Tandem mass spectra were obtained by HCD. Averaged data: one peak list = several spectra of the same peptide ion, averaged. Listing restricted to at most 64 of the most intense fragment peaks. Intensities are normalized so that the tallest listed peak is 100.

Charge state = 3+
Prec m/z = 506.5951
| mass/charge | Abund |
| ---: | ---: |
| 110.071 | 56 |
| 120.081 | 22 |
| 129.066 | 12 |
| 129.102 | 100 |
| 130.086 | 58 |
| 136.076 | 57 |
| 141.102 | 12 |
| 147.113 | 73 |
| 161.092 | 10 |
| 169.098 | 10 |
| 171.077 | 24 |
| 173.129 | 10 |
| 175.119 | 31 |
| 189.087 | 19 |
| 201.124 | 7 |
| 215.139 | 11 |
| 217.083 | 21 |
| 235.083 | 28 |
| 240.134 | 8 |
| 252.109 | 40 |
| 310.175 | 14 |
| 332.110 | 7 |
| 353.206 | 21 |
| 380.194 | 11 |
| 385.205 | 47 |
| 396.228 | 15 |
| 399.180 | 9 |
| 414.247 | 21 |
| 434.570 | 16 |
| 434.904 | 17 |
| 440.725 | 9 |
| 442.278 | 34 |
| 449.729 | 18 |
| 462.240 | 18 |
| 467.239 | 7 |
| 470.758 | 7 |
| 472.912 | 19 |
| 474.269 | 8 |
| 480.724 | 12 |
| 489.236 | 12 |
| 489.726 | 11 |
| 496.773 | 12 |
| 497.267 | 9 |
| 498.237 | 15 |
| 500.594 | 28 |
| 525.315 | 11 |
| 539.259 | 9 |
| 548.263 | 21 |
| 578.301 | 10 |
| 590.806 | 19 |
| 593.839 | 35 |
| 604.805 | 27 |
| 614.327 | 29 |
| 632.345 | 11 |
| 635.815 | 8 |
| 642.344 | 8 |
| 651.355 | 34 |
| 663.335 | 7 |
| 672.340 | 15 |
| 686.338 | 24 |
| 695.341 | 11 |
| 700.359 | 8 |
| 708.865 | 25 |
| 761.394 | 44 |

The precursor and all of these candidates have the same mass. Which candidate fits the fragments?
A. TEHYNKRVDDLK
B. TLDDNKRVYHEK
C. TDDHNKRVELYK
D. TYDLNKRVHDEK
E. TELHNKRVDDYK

C, TDDHNKRVELYK.

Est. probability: 99%
Fragment assignments: 147.11: y1+, 310.18: y2+, 525.32: y8++, 593.84: y9++, 396.23: y9+++, 434.57: y10+++, 708.87: y11++, 472.91: y11+++, 217.08: b2+, 332.11: b3+, 548.26: b9++, 604.81: b10++, 686.34: b11++, 129.10: y1-H2O+, 130.09: y1-NH3+, 642.34: y10-H2O++, 700.36: y11-NH3++, 539.26: b9-H2O++, 189.09: a2+, 500.59: parent-H2O+++, 252.11: internal HN, 110.07: Imm-H, 136.08: Imm-Y, 434.90: y10+++ iso1